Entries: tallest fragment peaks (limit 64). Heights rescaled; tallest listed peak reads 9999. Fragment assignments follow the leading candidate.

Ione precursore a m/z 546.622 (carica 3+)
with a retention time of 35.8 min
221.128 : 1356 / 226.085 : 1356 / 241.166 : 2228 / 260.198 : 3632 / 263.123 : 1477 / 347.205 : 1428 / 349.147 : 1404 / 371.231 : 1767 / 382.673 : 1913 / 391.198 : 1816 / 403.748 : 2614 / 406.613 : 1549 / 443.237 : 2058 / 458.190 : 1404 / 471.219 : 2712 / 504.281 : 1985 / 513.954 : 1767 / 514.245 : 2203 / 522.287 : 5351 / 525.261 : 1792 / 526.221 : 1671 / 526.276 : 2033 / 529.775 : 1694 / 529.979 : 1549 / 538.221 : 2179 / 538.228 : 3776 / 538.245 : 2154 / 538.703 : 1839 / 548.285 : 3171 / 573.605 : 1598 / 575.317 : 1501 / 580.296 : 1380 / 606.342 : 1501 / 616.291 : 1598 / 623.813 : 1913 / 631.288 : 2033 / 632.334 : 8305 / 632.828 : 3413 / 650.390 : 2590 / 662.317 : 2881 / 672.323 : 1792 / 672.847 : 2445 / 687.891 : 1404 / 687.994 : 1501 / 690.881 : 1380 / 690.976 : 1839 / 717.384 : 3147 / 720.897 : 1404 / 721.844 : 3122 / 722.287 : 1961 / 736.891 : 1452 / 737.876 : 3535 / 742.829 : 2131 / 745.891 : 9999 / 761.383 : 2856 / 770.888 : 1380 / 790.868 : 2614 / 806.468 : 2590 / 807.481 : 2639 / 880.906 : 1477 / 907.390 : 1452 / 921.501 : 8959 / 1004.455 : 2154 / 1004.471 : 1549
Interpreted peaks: 260.198: y2; 522.287: y4; 650.390: y5; 806.468: y7; 403.748: y7 2+; 921.501: y8; 575.317: y10 2+; 717.384: y13 2+; 745.891: y14 2+; 632.334: b12 2+; 504.281: y4-H2O; 736.891: y14-H2O 2+; 623.813: b12-NH3 2+; 737.876: b14-NH3 2+; 391.198: int. KFD; 458.190: int. NEVD
Match: FGGINEVDGVKFDLK
Match confidence: very high
PTMs: none; Chemical formula: C75H116N18O23; Calculated mass: 1636.8461 Da; Intensity explained: 39%; Backbone bonds with an ion: 9 of 14; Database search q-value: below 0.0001; Precursor neutral mass: 1636.844 Da

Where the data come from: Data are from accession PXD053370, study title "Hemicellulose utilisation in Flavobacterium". Derived from Flavobacterium sp. F52. Sample conditions: strain: DSM2064 (UW101); material: whole cells; medium: minimal A medium with xyloglucan. Digested with trypsin. The instrument used was Orbitrap Fusion.